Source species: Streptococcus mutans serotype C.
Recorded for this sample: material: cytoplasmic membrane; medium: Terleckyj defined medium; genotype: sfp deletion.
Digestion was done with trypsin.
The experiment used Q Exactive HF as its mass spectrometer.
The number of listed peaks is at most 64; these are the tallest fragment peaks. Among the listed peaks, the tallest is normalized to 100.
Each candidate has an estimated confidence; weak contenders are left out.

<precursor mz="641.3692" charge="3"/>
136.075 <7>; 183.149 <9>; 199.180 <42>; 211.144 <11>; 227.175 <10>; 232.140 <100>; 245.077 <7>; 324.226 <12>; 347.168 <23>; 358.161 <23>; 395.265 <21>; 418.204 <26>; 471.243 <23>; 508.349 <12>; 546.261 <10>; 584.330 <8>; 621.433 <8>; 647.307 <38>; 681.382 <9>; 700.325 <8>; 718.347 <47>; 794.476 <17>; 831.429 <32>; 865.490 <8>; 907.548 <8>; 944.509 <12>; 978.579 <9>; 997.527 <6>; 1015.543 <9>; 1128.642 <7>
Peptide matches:
#1 LIDELPIIALLATQAN[+0.9840]GR - 0.99
Modifications: deamidation on N16
Calculated mass: 1921.0884 Da
Intensity explained: 97%
Backbone bonds with an ion: 14 of 17
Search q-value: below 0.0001
Organism: Streptococcus mutans
Precursor neutral mass: 1921.086 Da
Residues whose order the peaks leave open: D3-E4, G17-R18
Fragment annotation: [(232.140, "y2"), (347.168, "y3"), (418.204, "y4"), (546.261, "y5"), (647.307, "y6"), (718.347, "y7"), (831.429, "y8"), (944.509, "y9"), (1015.543, "y10"), (1128.642, "y11"), (227.175, "b2"), (471.243, "b4"), (584.330, "b5"), (681.382, "b6"), (794.476, "b7"), (907.548, "b8"), (978.579, "b9"), (700.325, "y7-H2O"), (997.527, "y10-H2O"), (199.180, "a2"), (183.149, "int LP-CO"), (211.144, "int LP"), (245.077, "int DE"), (324.226, "int LPI"), (358.161, "int IDE"), (395.265, "int PIIA"), (508.349, "int PIIAL"), (621.433, "int PIIALL")]